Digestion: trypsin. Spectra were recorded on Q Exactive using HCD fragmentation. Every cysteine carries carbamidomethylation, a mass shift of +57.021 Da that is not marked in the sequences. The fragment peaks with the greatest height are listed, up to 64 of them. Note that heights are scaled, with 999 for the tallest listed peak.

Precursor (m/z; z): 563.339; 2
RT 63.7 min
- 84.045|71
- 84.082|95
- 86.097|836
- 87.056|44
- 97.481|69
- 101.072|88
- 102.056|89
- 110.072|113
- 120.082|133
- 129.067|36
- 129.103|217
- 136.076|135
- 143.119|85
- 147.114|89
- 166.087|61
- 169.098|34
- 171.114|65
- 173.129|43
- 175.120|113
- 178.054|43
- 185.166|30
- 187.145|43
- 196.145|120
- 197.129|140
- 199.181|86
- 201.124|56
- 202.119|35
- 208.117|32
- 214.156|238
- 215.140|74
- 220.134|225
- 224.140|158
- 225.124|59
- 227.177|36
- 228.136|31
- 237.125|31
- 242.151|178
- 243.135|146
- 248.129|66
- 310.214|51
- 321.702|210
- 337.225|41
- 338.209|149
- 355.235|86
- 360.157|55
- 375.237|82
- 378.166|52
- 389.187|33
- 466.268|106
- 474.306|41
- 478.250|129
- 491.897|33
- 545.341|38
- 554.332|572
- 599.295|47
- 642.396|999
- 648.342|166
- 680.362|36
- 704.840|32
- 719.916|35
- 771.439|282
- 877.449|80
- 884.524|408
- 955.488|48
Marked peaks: y1 +R = 175.120; y3 +TV = 375.237; y4 +V = 474.306; y5 +A = 545.341; y6 +P = 642.396; y6^2 = 321.702; y7 +E = 771.439; y8 +L = 884.524; b2 +QL = 242.151; b3 +L = 355.235; b2-H2O = 224.140; b2-NH3 = 225.124; b3-H2O = 337.225; b3-NH3 = 338.209; b4-H2O = 466.268; a1 = 101.072; a2 = 214.156; precursor-H2O^2 = 554.332; internal-AV-CO = 143.119; internal-PA = 169.098; internal-AV = 171.114; internal-VT-CO = 173.129; internal-LL-CO = 199.181; internal-VT = 201.124; internal-LE-CO = 215.140; internal-LL = 227.177; internal-LE = 243.135; imm(E-H2O) = 84.045; imm(L/I) = 86.097; imm(E) = 102.056
Candidate peptides:
1) QLLEPAVTVR | 0.99
Calculated mass: 1124.6554 Da | Share of listed intensity explained: 68% | Cleavages seen: 7 of 9 | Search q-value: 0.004 | Measured neutral mass: 1124.663 Da | Residues whose order the peaks leave open: Q1-L2, T8-V9